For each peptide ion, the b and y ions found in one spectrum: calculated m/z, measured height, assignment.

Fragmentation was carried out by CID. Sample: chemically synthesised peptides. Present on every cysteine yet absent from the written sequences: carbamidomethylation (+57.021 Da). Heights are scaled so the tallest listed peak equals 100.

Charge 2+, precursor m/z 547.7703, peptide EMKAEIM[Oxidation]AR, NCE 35
175.119:2 y1
246.156:4 y2
261.090:2 b2
389.185:4 b3
393.191:11 y3
417.729:63 y7(2+)
425.196:6 b7(2+)
460.222:10 b4
483.249:94 y8(2+)
506.276:100 y4
589.265:6 b5
635.318:46 y5
702.349:2 b6
706.355:74 y6
834.450:13 y7
849.384:2 b7
920.422:2 b8

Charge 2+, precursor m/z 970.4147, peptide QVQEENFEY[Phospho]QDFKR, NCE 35
303.214:4 y2
356.193:3 b3
450.282:40 y3
485.235:9 b4
565.309:33 y4
606.758:3 y8(2+)
614.278:6 b5
663.779:9 y9(2+)
693.368:30 y5
728.321:33 b6
792.822:36 y11(2+)
856.851:20 y12(2+)
875.389:6 b7
883.359:4 b13(2+)
906.385:100 y13(2+)
936.398:53 y6
1004.432:10 b8
1065.440:21 y7
1212.509:27 y8
1247.462:1 b9
1326.551:42 y9
1375.520:2 b10
1455.594:21 y10
1490.547:1 b11
1584.637:5 y11
1637.616:1 b12
1765.711:2 b13

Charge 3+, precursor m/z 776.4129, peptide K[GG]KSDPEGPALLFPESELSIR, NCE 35
375.235:1 y3
465.748:9 y8(2+)
488.319:1 y4
512.757:5 b9(2+)
539.282:5 y9(2+)
569.299:16 b10(2+)
573.299:1 b4
617.362:2 y5
625.841:54 b11(2+)
699.375:100 b12(2+)
704.394:2 y6
736.411:2 y13(2+)
747.901:1 b13(2+)
764.922:1 y14(2+)
799.394:2 b6
812.422:1 b14(2+)
833.436:1 y7
856.416:2 b7
877.970:2 y16(2+)
920.460:2 b16(2+)
930.489:41 y8
977.002:2 b17(2+)
1020.518:2 b18(2+)
1024.506:1 b9
1077.557:23 y9
1137.590:1 b10
1190.642:6 y10
1250.674:2 b11
1397.742:2 b12

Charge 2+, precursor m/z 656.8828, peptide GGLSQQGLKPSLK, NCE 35
228.134:1 b3
260.197:4 y2
315.166:4 b4
347.229:4 y3
443.225:6 b5
444.282:100 y4
499.803:5 y9(2+)
543.319:44 y10(2+)
571.283:8 b6
572.377:34 y5
599.861:8 y11(2+)
628.305:8 b7
685.461:8 y6
741.389:23 b8
742.482:56 y7
869.484:21 b9
870.541:28 y8
966.537:2 b10
998.599:9 y9
1053.569:4 b11
1085.631:8 y10
1166.653:16 b12

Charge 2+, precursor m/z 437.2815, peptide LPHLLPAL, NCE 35
132.102:11 y1
203.139:7 y2
211.144:2 b2
300.192:95 y3
336.216:10 b6(2+)
348.203:4 b3
371.734:53 b7(2+)
380.739:12 y7(2+)
413.276:15 y4
461.287:15 b4
526.360:1 y5
574.371:100 b5
663.419:2 y6
671.424:9 b6
742.461:74 b7
760.472:5 y7

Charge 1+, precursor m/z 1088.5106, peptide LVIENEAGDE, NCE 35
391.146:3 y4
455.286:3 b4
520.189:3 y5
569.329:10 b5
634.231:20 y6
698.372:36 b6
763.274:20 y7
769.409:34 b7
826.430:12 b8
876.358:38 y8
941.457:100 b9

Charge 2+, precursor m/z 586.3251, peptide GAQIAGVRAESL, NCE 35
219.134:24 y2
257.124:13 b3
348.177:3 y3
370.208:14 b4
412.741:10 b9(2+)
419.214:8 y4
441.246:50 b5
477.262:10 b10(2+)
498.267:12 b6
520.778:65 b11(2+)
522.296:14 y10(2+)
557.814:2 y11(2+)
575.315:32 y5
597.336:15 b7
674.383:15 y6
731.405:100 y7
753.437:24 b8
802.442:49 y8
824.474:12 b9
915.526:14 y9
953.516:68 b10
1040.548:3 b11

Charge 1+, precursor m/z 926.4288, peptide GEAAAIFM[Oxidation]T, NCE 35
267.101:2 y2
329.146:1 b4
400.183:12 b5
414.169:35 y3
513.267:55 b6
527.253:21 y4
598.291:17 y5
660.335:60 b7
669.328:14 y6
740.365:15 y7
807.371:100 b8

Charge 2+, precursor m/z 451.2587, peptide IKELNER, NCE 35
175.119:3 y1
242.186:16 b2
242.660:2 b4(2+)
304.162:2 y2
364.203:1 b6(2+)
371.229:12 b3
394.717:50 y6(2+)
418.204:7 y3
484.313:1 b4
531.289:21 y4
598.356:1 b5
660.331:100 y5
727.398:1 b6
788.426:3 y6

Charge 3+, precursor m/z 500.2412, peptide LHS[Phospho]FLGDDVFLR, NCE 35
175.119:5 y1
218.139:2 y3(2+)
267.674:4 y4(2+)
288.203:15 y2
325.187:8 y5(2+)
339.654:3 b5(2+)
368.165:2 b6(2+)
382.701:3 y6(2+)
411.211:11 y7(2+)
418.149:3 b3
425.678:11 b7(2+)
435.271:100 y3
467.753:9 y8(2+)
483.192:40 b8(2+)
532.726:42 b9(2+)
534.340:16 y4
565.217:2 b4
606.260:6 b10(2+)
624.787:2 y10(2+)
649.367:11 y5
662.802:3 b11(2+)
678.301:10 b5
693.316:1 y11(2+)
735.323:3 b6
764.394:2 y6
821.415:3 y7
850.349:3 b7
965.376:10 b8
1064.445:1 b9

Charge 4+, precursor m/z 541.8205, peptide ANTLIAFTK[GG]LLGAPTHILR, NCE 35
186.087:3 b2
269.677:2 y4(2+)
287.135:3 b3
288.203:1 y2
326.535:2 y9(3+)
364.229:2 y10(3+)
368.727:10 y6(2+)
400.219:3 b4
401.287:2 y3
404.245:5 y7(2+)
432.756:100 y8(2+)
444.942:9 y11(3+)
478.624:8 y12(3+)
489.298:44 y9(2+)
513.303:7 b5
527.647:13 y13(3+)
545.840:7 y10(2+)
551.326:18 y14(3+)
584.340:3 b6
589.021:46 y15(3+)
594.343:6 b10(2+)
626.360:13 b17(3+)
650.885:7 b11(2+)
660.398:57 y17(3+)
666.909:3 y11(2+)
698.413:5 y18(3+)
714.914:4 b13(2+)
717.433:6 y12(2+)
731.409:2 b7
736.446:5 y6
790.967:1 y13(2+)
826.486:2 y14(2+)
832.456:1 b8
864.505:2 y8
883.028:1 y15(2+)

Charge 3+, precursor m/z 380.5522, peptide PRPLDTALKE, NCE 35
148.060:23 y1
195.123:8 y3(2+)
230.642:8 y4(2+)
232.653:9 b4(2+)
254.161:37 b2
276.155:18 y2
281.166:34 y5(2+)
290.166:100 b5(2+)
338.679:6 y6(2+)
340.690:66 b6(2+)
351.214:8 b3
376.208:2 b7(2+)
389.239:52 y3
432.751:11 b8(2+)
443.748:20 y8(2+)
460.277:52 y4
464.298:20 b4
496.798:66 b9(2+)
521.798:12 y9(2+)
561.324:42 y5
579.325:40 b5
676.351:8 y6
680.373:8 b6
751.410:5 b7
864.494:11 b8

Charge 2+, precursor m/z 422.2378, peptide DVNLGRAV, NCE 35
189.123:4 y2
215.103:36 b2
315.190:29 y6(2+)
328.180:3 b6(2+)
329.146:38 b3
345.224:4 y3
363.698:8 b7(2+)
364.724:4 y7(2+)
402.246:100 y4
442.230:50 b4
499.251:3 b5
515.330:24 y5
629.373:96 y6
655.352:7 b6
726.389:18 b7

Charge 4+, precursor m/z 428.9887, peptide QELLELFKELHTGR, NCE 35
195.115:3 y5(3+)
232.140:1 y2
235.627:3 y4(2+)
258.108:2 b2
292.169:26 y5(2+)
329.851:5 y8(3+)
333.188:16 y3
356.690:1 y6(2+)
367.545:37 y9(3+)
371.193:3 b3
410.559:67 y10(3+)
448.254:53 y11(3+)
460.922:2 b11(3+)
470.247:1 y4
485.949:65 y12(3+)
494.272:14 y8(2+)
501.287:1 b8(2+)
528.963:5 y13(3+)
550.814:7 y9(2+)
565.808:100 b9(2+)
613.319:3 b5
615.336:6 y10(2+)
671.878:1 y11(2+)
712.374:1 y6